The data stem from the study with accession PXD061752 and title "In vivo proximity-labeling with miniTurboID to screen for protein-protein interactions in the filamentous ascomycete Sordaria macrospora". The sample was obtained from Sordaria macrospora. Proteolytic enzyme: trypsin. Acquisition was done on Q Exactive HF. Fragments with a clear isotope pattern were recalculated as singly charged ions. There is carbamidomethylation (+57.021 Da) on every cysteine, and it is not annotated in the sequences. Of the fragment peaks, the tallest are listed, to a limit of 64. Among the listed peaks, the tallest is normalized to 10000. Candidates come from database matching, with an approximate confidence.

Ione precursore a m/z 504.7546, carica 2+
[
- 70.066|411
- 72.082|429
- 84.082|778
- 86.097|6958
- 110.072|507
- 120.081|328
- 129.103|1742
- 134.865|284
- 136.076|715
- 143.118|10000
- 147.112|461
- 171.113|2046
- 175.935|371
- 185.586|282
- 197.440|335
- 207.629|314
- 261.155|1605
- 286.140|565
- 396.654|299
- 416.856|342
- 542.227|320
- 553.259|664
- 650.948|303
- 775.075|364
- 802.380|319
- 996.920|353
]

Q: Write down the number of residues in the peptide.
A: 9 amino acid residues.

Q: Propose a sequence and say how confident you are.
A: GLDGIYENK (confidence 0.99)

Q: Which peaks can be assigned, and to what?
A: immonium K-NH3 = 84.082, immonium L/I = 86.097, y1-H2O = 129.103, immonium Y = 136.076, a2 = 143.118, y1 = 147.112, b2 = 171.113, y2 = 261.155, b3 = 286.140, y4 = 553.259

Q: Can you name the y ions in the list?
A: y1, y2 and y4.

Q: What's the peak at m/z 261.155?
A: The ion y2 gives the peak at m/z 261.155; it corresponds to the last 2 residues (NK), charge 1+.